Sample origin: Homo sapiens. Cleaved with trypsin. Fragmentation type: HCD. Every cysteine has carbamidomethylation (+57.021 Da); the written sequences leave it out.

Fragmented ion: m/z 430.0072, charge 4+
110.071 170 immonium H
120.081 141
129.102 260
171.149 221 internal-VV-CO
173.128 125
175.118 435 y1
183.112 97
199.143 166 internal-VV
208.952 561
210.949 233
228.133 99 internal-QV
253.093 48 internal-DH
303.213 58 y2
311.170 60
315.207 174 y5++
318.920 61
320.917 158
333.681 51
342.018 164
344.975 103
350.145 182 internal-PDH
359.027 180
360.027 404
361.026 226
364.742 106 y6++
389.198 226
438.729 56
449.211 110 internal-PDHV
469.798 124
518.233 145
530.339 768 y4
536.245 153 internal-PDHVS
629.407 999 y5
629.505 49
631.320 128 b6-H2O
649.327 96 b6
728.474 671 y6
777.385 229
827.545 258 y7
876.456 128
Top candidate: LPDHVSIQVVVVQKR
Probability: 0.99
Modified residues: none; Elemental formula: C77H133N23O21; Mass error: -2.9 ppm; Bonds covered: 7 of 14; Order not shown by the fragments: L1-S6, I7-Q8, V12-Q13